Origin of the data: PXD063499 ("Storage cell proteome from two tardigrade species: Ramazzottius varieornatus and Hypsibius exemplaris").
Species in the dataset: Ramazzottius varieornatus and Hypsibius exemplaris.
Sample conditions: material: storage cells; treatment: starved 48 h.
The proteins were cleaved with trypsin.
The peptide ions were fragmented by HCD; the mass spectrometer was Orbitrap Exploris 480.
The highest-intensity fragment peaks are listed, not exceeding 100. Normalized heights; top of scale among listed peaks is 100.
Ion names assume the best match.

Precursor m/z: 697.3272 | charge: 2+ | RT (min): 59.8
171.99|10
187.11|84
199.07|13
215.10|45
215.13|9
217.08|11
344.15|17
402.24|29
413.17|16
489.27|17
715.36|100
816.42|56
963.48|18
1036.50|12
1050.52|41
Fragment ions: 402.24 = y_4; 489.27 = y_5 +S; 715.36 = y_7 +PE; 816.42 = y_8 +T; 963.48 = y_9 +F; 1050.52 = y_10 +S; 215.10 = b_2 +DV; 344.15 = b_3 +E; 413.17 = b_4-H2O; 187.11 = a_2; 199.07 = ES-H2O internal; 217.08 = ES internal
Rank 1: DVESFTPESPSAK
Conf.: firm, 99%
Formula: C60H92N14O24 | Theoretical neutral mass: 1392.6409 Da | Mass error: -0.7 ppm | Explained intensity: 93% | Protein: Acetyltransferase component of pyruvate dehydrogenase complex (BV898_04271, A0A1W0X2Z6) | Location: 409-421 | Protein's organism: Hypsibius exemplaris | Order taken from the database: D1-V2, P7-E8, P10-K13